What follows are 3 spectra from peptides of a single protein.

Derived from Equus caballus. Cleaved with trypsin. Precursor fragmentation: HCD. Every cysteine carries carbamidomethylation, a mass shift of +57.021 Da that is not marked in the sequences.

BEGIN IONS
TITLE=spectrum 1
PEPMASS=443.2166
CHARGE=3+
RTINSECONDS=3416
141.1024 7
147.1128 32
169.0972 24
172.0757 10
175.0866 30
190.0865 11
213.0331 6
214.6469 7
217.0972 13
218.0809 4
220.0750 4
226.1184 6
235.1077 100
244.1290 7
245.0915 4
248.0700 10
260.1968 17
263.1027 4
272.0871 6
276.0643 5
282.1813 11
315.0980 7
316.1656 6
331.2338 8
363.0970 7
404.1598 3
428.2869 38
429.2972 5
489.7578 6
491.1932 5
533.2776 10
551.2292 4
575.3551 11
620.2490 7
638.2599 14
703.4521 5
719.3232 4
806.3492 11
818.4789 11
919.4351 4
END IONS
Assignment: DFSCDKFPAIK
Chance of being right: 0.99
Other candidates: none found
Explained peaks: 141.1024 -> internal PA-28, 147.1128 -> y1, 169.0972 -> internal PA, 214.6469 -> y4^2, 220.0750 -> internal SC-28, 235.1077 -> a2, 244.1290 -> internal DK, 245.0915 -> b2-18, 248.0700 -> internal SC, 260.1968 -> y2, 263.1027 -> b2, 276.0643 -> internal CD, 282.1813 -> internal PAI, 316.1656 -> internal FPA, 331.2338 -> y3, 363.0970 -> internal SCD, 404.1598 -> internal CDK, 428.2869 -> y4, 489.7578 -> y8^2, 491.1932 -> internal SCDK, 533.2776 -> y9^2, 551.2292 -> internal CDKF, 575.3551 -> y5, 703.4521 -> y6, 818.4789 -> y7

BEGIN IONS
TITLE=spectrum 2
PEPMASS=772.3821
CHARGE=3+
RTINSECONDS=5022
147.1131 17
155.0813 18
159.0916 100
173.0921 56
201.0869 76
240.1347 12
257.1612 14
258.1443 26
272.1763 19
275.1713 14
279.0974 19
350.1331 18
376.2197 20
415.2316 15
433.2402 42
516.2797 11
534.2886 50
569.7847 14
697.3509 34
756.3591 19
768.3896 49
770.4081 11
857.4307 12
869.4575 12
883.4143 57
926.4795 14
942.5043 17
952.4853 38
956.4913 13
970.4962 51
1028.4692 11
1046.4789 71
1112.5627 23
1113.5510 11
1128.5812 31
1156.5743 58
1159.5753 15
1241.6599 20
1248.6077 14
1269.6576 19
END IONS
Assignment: AEVNADRITWIYDAYTGTQK
Chance of being right: 0.99
Other candidates: none found
Explained peaks: 147.1131 -> y1, 159.0916 -> imm W, 173.0921 -> a2, 201.0869 -> b2, 257.1612 -> y2-18, 258.1443 -> y2-17, 275.1713 -> y2, 279.0974 -> internal YD, 350.1331 -> internal YDA, 376.2197 -> y3, 415.2316 -> y4-18, 433.2402 -> y4, 516.2797 -> y5-18, 534.2886 -> y5, 569.7847 -> b10-18^2, 697.3509 -> y6, 756.3591 -> b7, 768.3896 -> y7, 883.4143 -> y8, 942.5043 -> a9, 952.4853 -> b9-18, 970.4962 -> b9, 1028.4692 -> y9-18, 1046.4789 -> y9, 1113.5510 -> y19-18^2, 1128.5812 -> a10, 1156.5743 -> b10, 1241.6599 -> a11, 1269.6576 -> b11

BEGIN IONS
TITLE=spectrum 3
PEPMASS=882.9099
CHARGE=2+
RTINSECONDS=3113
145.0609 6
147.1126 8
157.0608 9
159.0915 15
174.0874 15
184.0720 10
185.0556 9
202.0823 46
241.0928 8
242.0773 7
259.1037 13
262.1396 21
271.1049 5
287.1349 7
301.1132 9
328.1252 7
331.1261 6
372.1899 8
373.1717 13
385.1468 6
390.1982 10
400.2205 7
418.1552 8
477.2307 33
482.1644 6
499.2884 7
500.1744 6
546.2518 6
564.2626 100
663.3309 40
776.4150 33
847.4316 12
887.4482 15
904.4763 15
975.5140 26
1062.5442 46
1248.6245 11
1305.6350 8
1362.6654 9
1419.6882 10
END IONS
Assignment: NSGSGGGWSAQLVSSQDK
Chance of being right: 0.99
Other candidates: none found
Explained peaks: 145.0609 -> internal SG, 147.1126 -> y1, 159.0915 -> imm W, 174.0874 -> a2, 184.0720 -> b2-18, 185.0556 -> b2-17, 202.0823 -> b2, 241.0928 -> b3-18, 242.0773 -> b3-17, 259.1037 -> b3, 262.1396 -> y2, 287.1349 -> internal SAQ, 328.1252 -> b4-18, 331.1261 -> internal SQD, 372.1899 -> y3-18, 373.1717 -> y3-17, 385.1468 -> b5-18, 390.1982 -> y3, 400.2205 -> internal SAQL, 418.1552 -> internal SSQD, 477.2307 -> y4, 500.1744 -> b7-17, 546.2518 -> y5-18, 564.2626 -> y5, 663.3309 -> y6, 776.4150 -> y7, 887.4482 -> y8-17, 904.4763 -> y8, 975.5140 -> y9, 1062.5442 -> y10, 1248.6245 -> y11, 1305.6350 -> y12, 1362.6654 -> y13, 1419.6882 -> y14

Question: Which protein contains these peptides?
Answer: protein-glutamine gamma-glutamyltransferase (TGM3, F6YMM5).

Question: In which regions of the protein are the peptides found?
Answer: NSGSGGGWSAQLVSSQDK (78-95), AEVNADRITWIYDAYTGTQK (392-411), DFSCDKFPAIK (675-685).

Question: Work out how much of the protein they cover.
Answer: The peptides include 49 of the 694 residues of the protein (7%).